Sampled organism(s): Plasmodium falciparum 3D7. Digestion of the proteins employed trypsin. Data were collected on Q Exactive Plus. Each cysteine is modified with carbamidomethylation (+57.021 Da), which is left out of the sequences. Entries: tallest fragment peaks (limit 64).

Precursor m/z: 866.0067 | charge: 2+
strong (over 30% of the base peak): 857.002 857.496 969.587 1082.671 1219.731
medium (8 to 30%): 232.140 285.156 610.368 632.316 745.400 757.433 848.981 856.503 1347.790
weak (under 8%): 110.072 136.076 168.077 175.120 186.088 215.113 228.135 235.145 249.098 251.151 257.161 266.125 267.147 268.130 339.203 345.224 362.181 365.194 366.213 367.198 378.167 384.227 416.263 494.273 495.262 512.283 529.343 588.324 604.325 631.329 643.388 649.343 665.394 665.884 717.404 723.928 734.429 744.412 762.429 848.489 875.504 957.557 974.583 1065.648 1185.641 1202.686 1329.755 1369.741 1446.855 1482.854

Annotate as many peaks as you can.
y1 +R	175.120
y2 +G	232.140
y3 +I	345.224
y4 +A	416.263
y5 +L	529.343
y6 +N	643.388
y7 +N	757.433
y8 +V	856.503
y9 +L	969.587
y10 +L	1082.671
y11 +H	1219.731
y11^2	610.368
y12 +Q	1347.790
y13 +V	1446.855
y13^2	723.928
b2 +QG	186.088
b3 +V	285.156
b4 +V	384.227
b5 +Q	512.283
b6 +H	649.343
b7 +L	762.429
b8 +L	875.504
b9 +V	974.583
y2-NH3	215.113
y10-NH3	1065.648
y12-NH3^2	665.884
b2-H2O	168.077
b3-H2O	267.147
b3-NH3	268.130
b4-H2O	366.213
b4-NH3	367.198
b5-H2O	494.273
b5-NH3	495.262
b6-H2O	631.329
b6-NH3	632.316
b7-H2O	744.412
b7-NH3	745.400
b9-NH3	957.557
b11-NH3	1185.641
b14-NH3	1482.854
a3	257.161
a7	734.429
p-H2O^2	857.002
p-NH3^2	857.496
int VQ	228.135
int HL	251.151
int QH	266.125
int VQH	365.194
imm(H)	110.072

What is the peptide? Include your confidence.
QGVVQHLLVNNLAIGR
How sure: high

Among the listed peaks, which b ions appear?
b2, b3, b4, b5, b6, b7, b8 and b9.

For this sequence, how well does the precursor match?
The error is +2.1 ppm, given a calculated m/z of 866.0048.